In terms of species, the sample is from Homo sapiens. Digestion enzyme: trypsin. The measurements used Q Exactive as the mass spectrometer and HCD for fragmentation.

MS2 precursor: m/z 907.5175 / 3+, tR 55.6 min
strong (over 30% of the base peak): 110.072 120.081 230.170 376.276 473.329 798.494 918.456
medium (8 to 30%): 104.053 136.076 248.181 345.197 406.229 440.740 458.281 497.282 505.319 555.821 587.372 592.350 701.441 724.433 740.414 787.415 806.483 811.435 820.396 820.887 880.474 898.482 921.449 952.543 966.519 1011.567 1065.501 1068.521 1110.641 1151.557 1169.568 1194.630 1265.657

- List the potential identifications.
  (+229.16)-DIPGQASLVFDVALLDLHNPK(+229.16)
Reliability: high

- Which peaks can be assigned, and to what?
  110.07 (imm. H); 120.08 (imm. F); 230.17 (cleaved tag); 345.20 (b1); 376.28 (y1); 458.28 (b2); 473.33 (y2); 587.37 (y3); 724.43 (y4); 740.41 (b5); 880.47 (b7-H2O); 898.48 (b7); 952.54 (y6); 1011.57 (b8); 1110.64 (b9)

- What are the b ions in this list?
  b1, b2, b5, b7, b8 and b9.

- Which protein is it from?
  Peptidyl-prolyl cis-trans isomerase FKBP9 (FKBP9, O95302), residues 237 to 257.

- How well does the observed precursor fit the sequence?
  Calculated m/z: 907.5178; error: -0.3 ppm.

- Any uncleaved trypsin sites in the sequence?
  No, none.